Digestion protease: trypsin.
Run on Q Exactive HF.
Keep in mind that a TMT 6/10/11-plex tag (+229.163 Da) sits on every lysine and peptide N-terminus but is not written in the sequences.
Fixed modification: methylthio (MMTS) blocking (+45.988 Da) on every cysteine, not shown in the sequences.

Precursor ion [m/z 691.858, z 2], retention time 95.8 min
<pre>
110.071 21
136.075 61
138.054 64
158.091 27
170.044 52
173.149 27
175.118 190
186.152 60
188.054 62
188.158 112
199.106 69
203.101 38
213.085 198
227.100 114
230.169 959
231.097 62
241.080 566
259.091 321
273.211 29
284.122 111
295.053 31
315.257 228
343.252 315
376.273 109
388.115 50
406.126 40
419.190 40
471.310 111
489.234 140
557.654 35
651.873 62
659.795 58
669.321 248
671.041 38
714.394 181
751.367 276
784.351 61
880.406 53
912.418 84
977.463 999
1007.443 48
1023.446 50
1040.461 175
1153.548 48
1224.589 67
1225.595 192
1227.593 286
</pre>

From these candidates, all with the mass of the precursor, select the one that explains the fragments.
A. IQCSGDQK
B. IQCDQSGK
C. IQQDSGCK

C
Number of matched b and y ions: 6 for A, 6 for B and 8 for C.

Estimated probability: 0.99
Explained peaks:
376.273  y1
669.321  y4
784.351  y5
1040.461  y7
343.252  b1
471.310  b2
714.394  b4
1007.443  b7
1023.446  y7-NH3
315.257  a1
230.169  intact tag